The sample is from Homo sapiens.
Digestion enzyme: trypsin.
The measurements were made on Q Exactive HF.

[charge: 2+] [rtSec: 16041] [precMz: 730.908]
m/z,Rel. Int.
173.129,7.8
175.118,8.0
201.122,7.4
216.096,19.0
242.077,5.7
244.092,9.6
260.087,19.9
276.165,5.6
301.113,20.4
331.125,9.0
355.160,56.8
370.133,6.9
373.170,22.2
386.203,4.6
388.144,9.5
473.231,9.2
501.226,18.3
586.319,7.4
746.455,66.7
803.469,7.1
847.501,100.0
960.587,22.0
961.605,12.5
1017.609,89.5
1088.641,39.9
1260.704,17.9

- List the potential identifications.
  LSD[Carbamidomethyl]AGITPLFLTR (85%)

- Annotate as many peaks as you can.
    847.50 y7
  1017.61 y9
  746.46 y6
  355.16 b3-H2O
  1088.64 y10
  373.17 b3
  960.59 y8
  301.11 internal-D[Carbamidomethyl]AG
  260.09 internal-SD[Carbamidomethyl]
  216.10 internal-D[Carbamidomethyl]A-CO
  501.23 b5
  1260.70 y11
  244.09 internal-D[Carbamidomethyl]A
  388.14 internal-SD[Carbamidomethyl]AG
  473.23 a5
  331.13 internal-SD[Carbamidomethyl]A
  175.12 y1
  173.13 a2
  201.12 b2
  242.08 internal-SD[Carbamidomethyl]-H2O
  276.17 y2

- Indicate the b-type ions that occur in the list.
  b2, b3 and b5.